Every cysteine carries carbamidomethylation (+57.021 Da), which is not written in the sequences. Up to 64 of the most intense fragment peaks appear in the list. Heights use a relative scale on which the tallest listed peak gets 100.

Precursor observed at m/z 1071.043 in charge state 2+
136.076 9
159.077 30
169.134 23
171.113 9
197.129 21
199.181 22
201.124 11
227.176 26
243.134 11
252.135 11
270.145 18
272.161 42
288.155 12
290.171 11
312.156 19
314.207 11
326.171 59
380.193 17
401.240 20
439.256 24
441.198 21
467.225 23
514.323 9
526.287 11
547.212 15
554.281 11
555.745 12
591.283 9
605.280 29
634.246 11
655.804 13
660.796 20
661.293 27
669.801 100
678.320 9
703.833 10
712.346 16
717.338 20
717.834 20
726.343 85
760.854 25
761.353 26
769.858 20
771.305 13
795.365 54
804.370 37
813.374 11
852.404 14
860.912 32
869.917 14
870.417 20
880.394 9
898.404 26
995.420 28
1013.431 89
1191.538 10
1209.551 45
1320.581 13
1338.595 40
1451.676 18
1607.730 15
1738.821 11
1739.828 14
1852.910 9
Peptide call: ELHSPNGYDPVELSSLIIGT
ID confidence: 99%
PTMs: none; Elemental formula: C95H149N23O33; Monoisotopic mass: 2140.0688 Da; Matched intensity: 86%; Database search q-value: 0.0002; Protein match: Uncharacterized protein LOC116292207 (LOC116292207, A0A6P8HHL5); Residues: 660-679; Residues whose order the peaks leave open: E1-L2, P5-N6, G7-Y8, I18-T20
Fragment ions: b12^2 669.801, b9 1013.431, b13^2 726.343, int(PVE) 326.171, b11 1209.551, y3-H2O 272.161, b12 1338.595, b15-H2O^2 804.370, b16-H2O^2 860.912, y2-H2O 159.077, b11^2 605.280, b9-H2O 995.420, b6-NH3 661.293, b8 898.404, int(LI) 227.176, b14-H2O^2 13C 761.353, b14-H2O^2 760.854, int(PVEL) 439.256, b4 467.225, int(PV-CO) 169.134, int(LI-CO) 199.181, int(PV) 197.129, int(DPVE) 441.198, b14^2 769.858, b13-NH3^2 717.834, b12-H2O^2 660.796, b16^2 13C 870.417, int(LSSL) 401.240, int(DPV) 312.156, int(LSS-H2O) 270.145, b13 1451.676, b3 380.193, int(PNGYD) 547.212, b15-H2O 1607.730, b16 13C 1739.828, b16^2 869.917, b12-H2O 1320.581, int(LSS) 288.155, b10^2 555.745, int(SLI) 314.207, b15^2 813.374, b16 1738.821, int(LS) 201.124, int(PVELS) 526.287, y3 290.171, b2 243.134, b11-H2O 1191.538, b8-H2O 880.394, imm(Y) 136.076, int(IG) 171.113, b6 678.320

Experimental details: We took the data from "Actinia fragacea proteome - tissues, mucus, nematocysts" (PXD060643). The biological material was derived from Actinia fragacea. Sample conditions: extract: SDT buffer protein extract, trypsin digest. For digestion, trypsin was used. Instrument and fragmentation method: Q Exactive HF, HCD.